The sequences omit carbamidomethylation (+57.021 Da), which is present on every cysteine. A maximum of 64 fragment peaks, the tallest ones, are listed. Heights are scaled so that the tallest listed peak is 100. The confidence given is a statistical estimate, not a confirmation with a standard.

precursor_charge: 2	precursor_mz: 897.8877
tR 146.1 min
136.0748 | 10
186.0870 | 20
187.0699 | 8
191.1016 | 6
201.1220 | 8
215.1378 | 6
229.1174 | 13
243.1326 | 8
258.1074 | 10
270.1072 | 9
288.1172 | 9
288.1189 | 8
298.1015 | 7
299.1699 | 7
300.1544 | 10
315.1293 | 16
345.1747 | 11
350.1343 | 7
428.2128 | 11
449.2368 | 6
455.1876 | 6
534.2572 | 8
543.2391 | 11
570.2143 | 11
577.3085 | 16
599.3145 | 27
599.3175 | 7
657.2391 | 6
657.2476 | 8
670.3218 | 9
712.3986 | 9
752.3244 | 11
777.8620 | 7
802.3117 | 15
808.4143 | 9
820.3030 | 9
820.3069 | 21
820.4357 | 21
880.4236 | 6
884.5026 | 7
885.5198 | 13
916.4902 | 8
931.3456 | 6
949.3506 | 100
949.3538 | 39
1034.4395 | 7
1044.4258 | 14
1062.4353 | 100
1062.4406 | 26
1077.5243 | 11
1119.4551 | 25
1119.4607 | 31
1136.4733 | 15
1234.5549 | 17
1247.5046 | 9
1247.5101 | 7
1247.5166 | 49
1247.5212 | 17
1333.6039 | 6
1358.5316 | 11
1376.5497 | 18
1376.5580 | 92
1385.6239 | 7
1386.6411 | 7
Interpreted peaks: 191.1016 (y2), 455.1876 (b4), 570.2143 (b5), 657.2476 (b6), 820.3069 (b7), 949.3538 (b8), 1062.4353 (b9), 1119.4607 (b10), 1247.5166 (b11), 1376.5580 (b12), 288.1189 (y3-H2O), 931.3456 (b8-H2O), 1044.4258 (b9-H2O), 1034.4395 (a9), 186.0870 (internal-GQ), 187.0699 (internal-DA), 201.1220 (internal-LD-CO), 215.1378 (internal-EL-CO), 229.1174 (internal-LD), 243.1326 (internal-EL), 258.1074 (internal-QE), 299.1699 (internal-LGQ), 300.1544 (internal-ELG), 315.1293 (internal-GQE), 428.2128 (internal-ELGQ), 136.0748 (imm. Y)
Proposed peptides:
- TSEHDSYELGQELDAT (0.99)
Modified residues: none
Intensity explained: 50%
Bond coverage: 10 of 15
From protein: Large ribosomal subunit protein uL3 (rplC, A0A0V8RY32)

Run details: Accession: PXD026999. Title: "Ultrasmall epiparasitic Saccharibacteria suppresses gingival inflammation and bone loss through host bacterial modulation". The biological material was derived from Schaalia odontolytica. The study asks how association with the ultrasmall epibiont Saccharibacteria (TM7) changes its host bacterium Schaalia odontolytica XH001 and its ability to induce periodontal inflammation. Cell wall proteomes of XH001 cultures with and without the TM7 epibiont (5 biological replicates each) were compared by nanoLC-MS/MS. Recorded for this sample: material: cell wall; medium: brain heart infusion (BHI) broth; time: 24 h growth; extract: mutanolysin-released cell wall proteins. Protease used: trypsin. Instrument: Orbitrap Fusion.